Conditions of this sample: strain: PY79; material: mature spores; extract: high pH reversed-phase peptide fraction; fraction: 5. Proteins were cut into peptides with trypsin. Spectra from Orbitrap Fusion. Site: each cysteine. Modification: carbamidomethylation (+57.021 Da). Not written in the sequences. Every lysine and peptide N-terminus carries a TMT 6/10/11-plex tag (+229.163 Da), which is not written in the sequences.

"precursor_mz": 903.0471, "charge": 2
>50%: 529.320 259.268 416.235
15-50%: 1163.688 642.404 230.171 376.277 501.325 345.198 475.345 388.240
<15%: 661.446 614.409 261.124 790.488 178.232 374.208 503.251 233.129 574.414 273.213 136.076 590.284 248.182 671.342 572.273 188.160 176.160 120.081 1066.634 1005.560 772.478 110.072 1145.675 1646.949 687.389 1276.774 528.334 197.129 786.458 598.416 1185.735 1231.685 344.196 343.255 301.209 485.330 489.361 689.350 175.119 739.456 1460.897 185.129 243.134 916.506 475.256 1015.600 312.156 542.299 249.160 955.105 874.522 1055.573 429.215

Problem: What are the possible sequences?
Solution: {"DALIPYIESVVK": "firm"}

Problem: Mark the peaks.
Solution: 376.277 -> y1; 475.345 -> y2; 574.414 -> y3; 661.446 -> y4; 790.488 -> y5; 1066.634 -> y7; 1163.688 -> y8; 1276.774 -> y9; 1460.897 -> y11; 345.198 -> b1; 416.235 -> b2; 529.320 -> b3; 642.404 -> b4; 739.456 -> b5; 1015.600 -> b7; 1231.685 -> b9; 772.478 -> y5-H2O; 1145.675 -> y8-H2O; 388.240 -> a2; 501.325 -> a3; 614.409 -> a4; 185.129 -> int. AL; 233.129 -> int. PY-CO; 243.134 -> int. IE; 261.124 -> int. PY; 374.208 -> int. IPY; 503.251 -> int. PYIE; 590.284 -> int. PYIES; 689.350 -> int. PYIESV; 136.076 -> imm(Y); 230.171 -> tag ion

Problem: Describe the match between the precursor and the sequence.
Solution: Error +2.5 ppm vs. calculated m/z 903.0449.

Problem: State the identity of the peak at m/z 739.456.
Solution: What appears at m/z 739.456 is b5, namely the first 5 residues (DALIP), charge 1+.

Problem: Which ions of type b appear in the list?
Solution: b1, b2, b3, b4, b5, b7 and b9.